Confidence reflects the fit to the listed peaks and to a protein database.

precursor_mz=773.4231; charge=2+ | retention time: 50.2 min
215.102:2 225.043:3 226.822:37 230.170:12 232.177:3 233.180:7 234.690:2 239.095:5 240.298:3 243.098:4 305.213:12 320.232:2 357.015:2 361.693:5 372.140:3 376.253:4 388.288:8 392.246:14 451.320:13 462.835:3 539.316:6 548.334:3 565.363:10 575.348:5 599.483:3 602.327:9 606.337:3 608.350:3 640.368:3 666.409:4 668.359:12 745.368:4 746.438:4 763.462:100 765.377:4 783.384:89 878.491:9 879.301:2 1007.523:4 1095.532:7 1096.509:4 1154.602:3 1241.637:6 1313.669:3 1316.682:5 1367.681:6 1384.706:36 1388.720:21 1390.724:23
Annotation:
451.32 y1 +K(+304.21)
565.36 y2 +N
666.41 y3 +T
763.46 y4 +P
878.49 y5 +D
1154.60 y7 +FE
392.25 b1 +(+304.21)-S
539.32 b2 +F
668.36 b3 +E
783.38 b4 +D
1095.53 b7 +PTN
548.33 y2-17
746.44 y4-17
765.38 b4-18
640.37 a3
305.21 intact tag
Proposed peptide: (+304.21)-SFEDPTNK(+304.21)
Estimated confidence: 99%
Molecular formula: C56[13C]14H110N12[15N]4O22; Error: -1.0 ppm; Bond coverage: 7 of 7; Protein: tRNA(Ile)-lysidine synthase (tilS, Q6MLS8); Residues: 182-189; Protein's organism: Bdellovibrio bacteriovorus; Precursor neutral mass: 1544.832 Da

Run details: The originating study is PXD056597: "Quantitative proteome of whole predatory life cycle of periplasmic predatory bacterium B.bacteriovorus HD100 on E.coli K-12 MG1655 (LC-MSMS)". Sampled organism(s): Bdellovibrio bacteriovorus HD100. Conditions of this sample: strain: HD100 and K-12 MG1655; material: cell pellet; genotype: wild type; medium: Ca/HEPES buffer. Digested with trypsin. Measurements were performed with Orbitrap Fusion Lumos as the instrument.